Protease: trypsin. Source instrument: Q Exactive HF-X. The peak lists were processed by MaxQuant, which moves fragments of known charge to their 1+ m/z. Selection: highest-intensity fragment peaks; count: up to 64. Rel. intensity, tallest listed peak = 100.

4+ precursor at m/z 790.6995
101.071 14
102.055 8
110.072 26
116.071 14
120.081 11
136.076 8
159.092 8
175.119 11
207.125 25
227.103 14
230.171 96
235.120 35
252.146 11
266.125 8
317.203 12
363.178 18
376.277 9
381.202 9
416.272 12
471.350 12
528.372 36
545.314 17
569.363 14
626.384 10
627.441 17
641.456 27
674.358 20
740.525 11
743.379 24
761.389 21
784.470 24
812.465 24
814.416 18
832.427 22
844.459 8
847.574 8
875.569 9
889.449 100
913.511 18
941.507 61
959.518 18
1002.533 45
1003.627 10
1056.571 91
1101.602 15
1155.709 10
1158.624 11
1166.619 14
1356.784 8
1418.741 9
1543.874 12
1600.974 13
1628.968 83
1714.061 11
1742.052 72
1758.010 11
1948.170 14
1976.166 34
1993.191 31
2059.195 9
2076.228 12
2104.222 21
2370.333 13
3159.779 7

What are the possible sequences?
[+229.1629]-SVEESAGLVGLK[+229.1629]LPHQPGGK[+229.1629]GWEP (0.99)

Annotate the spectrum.
101.071 (Q immonium), 102.055 (E immonium), 110.072 (H immonium), 116.071 (y1+), 159.092 (W immonium), 207.125 (PH-CO internal), 227.103 (y2-H2O+), 230.171 (whole tag), 235.120 (PH internal), 266.125 (HQ internal), 317.203 (b1+), 363.178 (PHQ internal), 416.272 (b2+), 471.350 (LK[+229.1629] internal), 528.372 (GLK[+229.1629] internal), 545.314 (b3+), 569.363 (PGGK[+229.1629] internal), 626.384 (PGGK[+229.1629]G internal), 627.441 (VGLK[+229.1629] internal), 641.456 (GLK[+229.1629]L internal), 674.358 (b4+), 743.379 (b5-H2O+), 761.389 (b5+), 812.465 (PGGK[+229.1629]GW internal), 814.416 (b6-H2O+), 832.427 (b6+), 889.449 (b7+), 941.507 (y7-H2O+), 959.518 (y7+), 1002.533 (b8+), 1056.571 (y8+), 1101.602 (b9+), 1158.624 (b10+), 1166.619 (y9-H2O+), 1356.784 (b21-NH3++), 1418.741 (y11+), 1600.974 (a12+), 1628.968 (b12+), 1714.061 (a13+), 1742.052 (b13+), 1948.170 (a15+), 1976.166 (b15+), 2059.195 (y15+), 2076.228 (a16+), 2104.222 (b16+), 3159.779 (precursor+)

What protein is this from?
Protein FMC1 homolog (FMC1, Q96HJ9), residues 90 to 113.

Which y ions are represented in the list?
y1, y7, y8, y11 and y15.

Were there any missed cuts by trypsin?
2 missed, following K12 and K20.

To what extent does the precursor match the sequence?
The calculated m/z equals 790.6997; accordingly, the error equals -0.2 ppm.